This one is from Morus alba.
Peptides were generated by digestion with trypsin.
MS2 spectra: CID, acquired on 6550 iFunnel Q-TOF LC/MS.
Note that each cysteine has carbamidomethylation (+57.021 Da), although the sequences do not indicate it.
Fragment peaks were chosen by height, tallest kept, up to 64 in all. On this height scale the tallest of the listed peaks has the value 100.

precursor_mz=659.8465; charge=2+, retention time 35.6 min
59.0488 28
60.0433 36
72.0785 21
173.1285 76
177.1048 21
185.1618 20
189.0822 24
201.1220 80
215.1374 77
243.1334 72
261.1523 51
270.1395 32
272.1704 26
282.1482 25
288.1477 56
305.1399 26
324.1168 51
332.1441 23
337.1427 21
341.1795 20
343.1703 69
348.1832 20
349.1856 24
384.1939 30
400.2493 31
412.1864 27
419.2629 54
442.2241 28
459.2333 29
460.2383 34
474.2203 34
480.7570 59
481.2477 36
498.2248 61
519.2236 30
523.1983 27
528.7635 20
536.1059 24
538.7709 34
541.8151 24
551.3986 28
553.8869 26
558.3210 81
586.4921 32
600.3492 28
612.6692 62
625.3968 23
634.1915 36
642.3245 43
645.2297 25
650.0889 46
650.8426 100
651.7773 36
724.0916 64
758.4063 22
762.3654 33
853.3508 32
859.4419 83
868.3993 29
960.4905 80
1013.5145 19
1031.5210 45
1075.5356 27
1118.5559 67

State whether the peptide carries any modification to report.
No.

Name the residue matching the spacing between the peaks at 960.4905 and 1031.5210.
The spacing comes out at 71.0305. That corresponds to alanine (A), residue mass 71.0371.

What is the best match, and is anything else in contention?
1. SISATTEAPLSGGK [99%]

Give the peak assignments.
{"261.1523": "y3", "348.1832": "y4", "558.3210": "y6", "758.4063": "y8", "859.4419": "y9", "960.4905": "y10", "480.7570": "y10^2", "1031.5210": "y11", "1118.5559": "y12", "201.1220": "b2", "288.1477": "b3", "460.2383": "b5", "1013.5145": "y11-H2O", "270.1395": "b3-H2O", "341.1795": "b4-H2O", "442.2241": "b5-H2O", "60.0433": "a1", "173.1285": "a2", "650.8426": "precursor-H2O^2", "332.1441": "internal TTE"}

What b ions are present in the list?
b2, b3 and b5.

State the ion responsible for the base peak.
mz=650.8426; ion=precursor-H2O^2; description=the whole peptide after loss of water

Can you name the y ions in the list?
y3, y4, y6, y8, y9, y10, y11 and y12.

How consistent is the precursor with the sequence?
Computed m/z 659.8461, giving +0.6 ppm error.